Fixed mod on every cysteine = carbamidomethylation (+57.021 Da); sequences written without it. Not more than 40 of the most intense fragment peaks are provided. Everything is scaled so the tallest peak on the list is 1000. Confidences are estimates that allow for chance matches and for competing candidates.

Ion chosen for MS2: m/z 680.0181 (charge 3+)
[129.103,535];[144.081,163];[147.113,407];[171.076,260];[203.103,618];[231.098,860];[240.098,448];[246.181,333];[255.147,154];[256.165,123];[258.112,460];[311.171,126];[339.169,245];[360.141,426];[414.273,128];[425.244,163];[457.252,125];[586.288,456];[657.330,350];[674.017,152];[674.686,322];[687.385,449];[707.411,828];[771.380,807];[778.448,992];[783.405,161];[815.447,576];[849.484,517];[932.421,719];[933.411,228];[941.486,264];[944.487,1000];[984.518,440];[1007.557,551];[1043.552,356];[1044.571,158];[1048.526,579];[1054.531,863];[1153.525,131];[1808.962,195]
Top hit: TEELKESDVGTAAGKFEVK 99%
Matched intensity: 44%; Cleavages seen: 10 of 18; Protein: T-complex protein 1 subunit gamma (LOC113503333, A0A7E5WJN2); Position in protein: 337-355; Observed mass: 2037.032 Da; Order taken from the database: T1-E2, K5-D8, G10-T11, G14-E17
Fragment annotation:
m/z 129.103: y1-18
m/z 147.113: y1
m/z 203.103: a2
m/z 231.098: b2
m/z 246.181: y2
m/z 360.141: b3
m/z 425.244: y8(2+)
m/z 674.017: parent-18(3+)
m/z 707.411: y6
m/z 778.448: y7
m/z 783.405: y15(2+)
m/z 849.484: y8
m/z 932.421: b8
m/z 1007.557: y10

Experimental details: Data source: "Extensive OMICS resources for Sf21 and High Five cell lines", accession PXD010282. Organisms in this study: Spodoptera frugiperda and Trichoplusia ni. Experimental condition: strain: High Five; material: cells; extract: tryptic peptides, high pH reversed-phase prefractionated; method: MaxQuant Andromeda peak list, HCD FTMS. Protein digestion was performed with trypsin. Fragment m/z values are singly charged equivalents where a charge could be assigned, and as recorded otherwise.